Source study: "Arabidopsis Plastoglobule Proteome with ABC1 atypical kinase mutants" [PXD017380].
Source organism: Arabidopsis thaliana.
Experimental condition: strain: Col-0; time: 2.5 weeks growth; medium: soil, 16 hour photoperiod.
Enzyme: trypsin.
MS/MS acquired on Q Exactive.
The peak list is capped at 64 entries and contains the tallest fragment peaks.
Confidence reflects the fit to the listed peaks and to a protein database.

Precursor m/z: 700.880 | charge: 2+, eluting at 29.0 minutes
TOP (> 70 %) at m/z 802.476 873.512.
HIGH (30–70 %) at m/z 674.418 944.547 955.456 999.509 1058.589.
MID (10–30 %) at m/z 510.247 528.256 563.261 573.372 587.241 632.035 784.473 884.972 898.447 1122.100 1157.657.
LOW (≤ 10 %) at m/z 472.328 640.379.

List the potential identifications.
1. ENVNAAQTTLLAR (99%)

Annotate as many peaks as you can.
472.328 [y4], 573.372 [y5], 674.418 [y6], 784.473 [y7-H2O], 802.476 [y7], 873.512 [y8], 944.547 [y9], 1058.589 [y10], 1157.657 [y11]

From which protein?
Fructose-bisphosphate aldolase 2, chloroplastic (FBA2, Q944G9), residues 354 to 366.

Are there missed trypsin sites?
No missed sites.

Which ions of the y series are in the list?
y4, y5, y6, y7, y8, y9, y10 and y11.